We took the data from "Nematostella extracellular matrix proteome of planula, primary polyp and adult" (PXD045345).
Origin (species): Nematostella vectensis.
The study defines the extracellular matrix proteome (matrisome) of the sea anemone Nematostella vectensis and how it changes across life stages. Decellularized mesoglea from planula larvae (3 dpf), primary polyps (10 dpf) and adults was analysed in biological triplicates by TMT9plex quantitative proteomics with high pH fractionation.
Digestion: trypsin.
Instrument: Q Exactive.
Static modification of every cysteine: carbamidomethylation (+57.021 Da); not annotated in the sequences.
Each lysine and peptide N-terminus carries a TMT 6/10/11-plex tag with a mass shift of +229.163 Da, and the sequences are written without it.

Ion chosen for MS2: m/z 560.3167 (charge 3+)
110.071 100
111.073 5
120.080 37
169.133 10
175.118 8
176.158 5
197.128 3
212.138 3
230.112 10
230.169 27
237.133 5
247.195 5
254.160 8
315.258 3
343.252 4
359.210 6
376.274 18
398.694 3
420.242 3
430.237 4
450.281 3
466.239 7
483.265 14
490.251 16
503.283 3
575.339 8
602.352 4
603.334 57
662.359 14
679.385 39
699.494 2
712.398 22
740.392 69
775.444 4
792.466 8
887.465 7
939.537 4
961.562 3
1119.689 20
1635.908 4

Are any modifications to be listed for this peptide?
No modifications to list.

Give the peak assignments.
230.112 -> y2 +PN; 483.265 -> y4 +PR; 679.385 -> y6 +PV; 792.466 -> y7 +L; 939.537 -> y8 +F; 359.210 -> b1 +E; 490.251 -> b2 +M; 603.334 -> b3 +L; 740.392 -> b4 +H; 887.465 -> b5 +F; 466.239 -> y4-NH3; 662.359 -> y6-NH3; 775.444 -> y7-NH3; 575.339 -> a3; 712.398 -> a4; 169.133 -> int(PV-CO); 197.128 -> int(PV); 254.160 -> int(PR); 450.281 -> int(PVPR); 110.071 -> imm(H); 120.080 -> imm(F); 230.169 -> cleaved tag; 111.073 -> imm(H) isotope

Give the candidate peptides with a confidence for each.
{"EMLHFLPVPRPN": "90%"}

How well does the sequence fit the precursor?
Error +3.3 ppm vs. calculated m/z 560.3149.

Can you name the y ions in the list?
y2, y4, y6, y7 and y8.